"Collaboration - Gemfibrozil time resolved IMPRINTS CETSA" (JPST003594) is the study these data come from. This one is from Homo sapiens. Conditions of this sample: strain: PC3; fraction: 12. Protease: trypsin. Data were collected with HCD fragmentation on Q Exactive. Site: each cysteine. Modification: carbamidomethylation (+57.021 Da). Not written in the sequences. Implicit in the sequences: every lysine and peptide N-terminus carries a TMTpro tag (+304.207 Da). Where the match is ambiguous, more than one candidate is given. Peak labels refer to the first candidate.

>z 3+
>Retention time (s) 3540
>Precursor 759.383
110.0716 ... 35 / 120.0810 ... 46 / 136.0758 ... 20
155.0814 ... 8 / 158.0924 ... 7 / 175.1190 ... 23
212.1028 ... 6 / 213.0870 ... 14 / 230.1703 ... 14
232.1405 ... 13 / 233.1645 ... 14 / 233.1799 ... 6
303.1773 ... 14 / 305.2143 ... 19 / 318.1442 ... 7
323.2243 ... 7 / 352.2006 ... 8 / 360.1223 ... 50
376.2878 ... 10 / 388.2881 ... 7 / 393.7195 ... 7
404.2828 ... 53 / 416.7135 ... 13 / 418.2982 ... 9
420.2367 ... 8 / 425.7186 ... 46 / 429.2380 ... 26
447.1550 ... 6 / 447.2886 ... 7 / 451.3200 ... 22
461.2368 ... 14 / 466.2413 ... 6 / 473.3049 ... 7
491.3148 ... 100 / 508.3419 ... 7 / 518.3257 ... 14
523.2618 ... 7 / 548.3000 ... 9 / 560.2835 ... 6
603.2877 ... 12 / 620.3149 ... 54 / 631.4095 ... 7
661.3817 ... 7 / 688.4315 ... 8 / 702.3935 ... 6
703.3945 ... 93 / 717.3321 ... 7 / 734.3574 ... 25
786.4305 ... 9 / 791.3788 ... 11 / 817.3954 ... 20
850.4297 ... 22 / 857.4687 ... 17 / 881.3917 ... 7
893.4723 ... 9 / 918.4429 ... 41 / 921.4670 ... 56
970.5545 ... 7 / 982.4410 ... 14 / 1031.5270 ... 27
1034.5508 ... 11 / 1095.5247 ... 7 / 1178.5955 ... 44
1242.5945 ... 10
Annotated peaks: {"175.1190": "y1", "232.1405": "y2", "303.1773": "y3", "466.2413": "y4", "523.2618": "y5", "620.3149": "y6", "734.3574": "y7", "881.3917": "y8", "982.4410": "y9", "1095.5247": "y10", "1242.5945": "y11", "404.2828": "b1", "491.3148": "b2", "703.3945": "b4", "850.4297": "b5", "921.4670": "b6", "1034.5508": "b7", "158.0924": "y1-NH3", "603.2877": "y6-NH3", "717.3321": "y7-NH3", "817.3954": "y8-CH4SO", "918.4429": "y9-CH4SO", "1031.5270": "y10-CH4SO", "1178.5955": "y11-CH4SO", "473.3049": "b2-H2O", "786.4305": "b5-CH4SO", "857.4687": "b6-CH4SO", "970.5545": "b7-CH4SO", "376.2878": "a1", "893.4723": "a6", "155.0814": "int. PG", "212.1028": "int. NP", "213.0870": "int. PD", "318.1442": "int. PGY", "360.1223": "int. PDM[+15.9949]", "447.1550": "int. SPDM[+15.9949]", "120.0810": "imm. F", "136.0758": "imm. Y", "305.2143": "intact tag"}
Match: VSPDM[+15.9949]AIFITM[+15.9949]NPGYAGR, 0.99
Molecular formula: C94[13C]7H159N23[15N]2O30S2 | Calculated mass: 2275.1302 Da | Bond coverage: 16 of 17 | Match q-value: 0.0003 | Protein match: Cytoplasmic dynein 1 heavy chain 1 (DYNC1H1, Q14204) | Observed mass: 2275.127 Da | Order taken from the database: P3-D4